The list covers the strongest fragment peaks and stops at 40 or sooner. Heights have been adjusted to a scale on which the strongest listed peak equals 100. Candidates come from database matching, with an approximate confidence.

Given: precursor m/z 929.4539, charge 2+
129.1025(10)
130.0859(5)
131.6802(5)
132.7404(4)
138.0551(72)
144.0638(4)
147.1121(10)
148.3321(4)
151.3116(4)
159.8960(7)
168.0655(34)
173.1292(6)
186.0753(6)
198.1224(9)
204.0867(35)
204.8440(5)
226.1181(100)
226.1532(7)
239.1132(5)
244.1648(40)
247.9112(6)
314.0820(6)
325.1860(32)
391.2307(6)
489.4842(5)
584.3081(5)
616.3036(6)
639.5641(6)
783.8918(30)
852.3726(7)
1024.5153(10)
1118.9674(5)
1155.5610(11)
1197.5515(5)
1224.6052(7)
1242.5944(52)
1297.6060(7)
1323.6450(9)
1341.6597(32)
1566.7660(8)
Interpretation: SGFPQVSMFFTHTFPK - almost certain, 99%
Mods: none; Formula: C89H124N20O22S; Monoisotopic mass: 1856.8920 Da; Precursor mass error: +0.7 ppm; Backbone bonds with an ion: 8 of 15; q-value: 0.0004; Protein match: Histidine-rich glycoprotein (HRG, P04196); Position in protein: 510-525; Organism: Homo sapiens; Precursor neutral mass: 1856.893 Da; Stretches of unproven order: S1-F3, P4-Q5, F9-T13
Peaks accounted for:
y1-H2O 129.10
y1-NH3 130.09
y1 147.11
y2-H2O 226.15
y2 244.16
PQV internal 325.19
y3 391.23
b6 616.30
y13(2+) 783.89
y8 1024.52
y9 1155.56
y10 1242.59
y11-H2O 1323.65
y11 1341.66
y13 1566.77

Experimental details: The analysed material came from Homo sapiens. The sample: material: cerebrospinal fluid. Protease: trypsin. The spectra were recorded on Q Exactive. Multiply charged fragments may be listed at their singly charged m/z, since the data were charge-deconvoluted.